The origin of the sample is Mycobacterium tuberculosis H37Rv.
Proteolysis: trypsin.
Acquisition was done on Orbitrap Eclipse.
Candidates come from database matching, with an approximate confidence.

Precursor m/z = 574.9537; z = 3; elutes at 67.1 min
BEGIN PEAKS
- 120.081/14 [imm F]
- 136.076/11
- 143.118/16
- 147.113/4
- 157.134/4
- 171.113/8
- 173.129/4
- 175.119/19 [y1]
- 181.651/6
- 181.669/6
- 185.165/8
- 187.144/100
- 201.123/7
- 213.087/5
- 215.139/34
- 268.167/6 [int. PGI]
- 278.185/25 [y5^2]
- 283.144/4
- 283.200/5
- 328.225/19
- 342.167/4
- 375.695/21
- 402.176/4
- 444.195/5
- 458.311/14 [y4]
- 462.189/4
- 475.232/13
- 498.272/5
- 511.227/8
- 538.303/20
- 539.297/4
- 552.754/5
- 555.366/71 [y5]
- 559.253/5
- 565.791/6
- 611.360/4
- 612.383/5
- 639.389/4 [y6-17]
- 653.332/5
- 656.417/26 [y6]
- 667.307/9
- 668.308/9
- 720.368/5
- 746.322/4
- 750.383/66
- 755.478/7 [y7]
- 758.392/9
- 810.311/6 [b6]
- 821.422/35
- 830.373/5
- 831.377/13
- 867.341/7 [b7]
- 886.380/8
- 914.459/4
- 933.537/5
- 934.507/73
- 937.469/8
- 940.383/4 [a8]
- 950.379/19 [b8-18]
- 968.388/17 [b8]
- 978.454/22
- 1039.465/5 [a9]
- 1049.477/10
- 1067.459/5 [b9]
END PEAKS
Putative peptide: M(+15.99)FRDEDGTVTPGILR
How sure: 0.99
Mods: oxidation on M1
Formula: C73H119N21O25S
Theoretical neutral mass: 1721.8407 Da
Precursor mass error: -0.8 ppm
Matched intensity: 28%
Cleavages seen: 7 of 14
Protein: 2-oxoadipate dioxygenase/decarboxylase (Rv3292, P9WL01)
Protein positions: 277-291
Likely interfering peptide: TILAPDYVTR (2+), giving 215.14: b2 | 328.23: b3 | 538.30: y4 | 653.33: y5 | 750.38: y6 | 821.42: y7 | 934.51: y8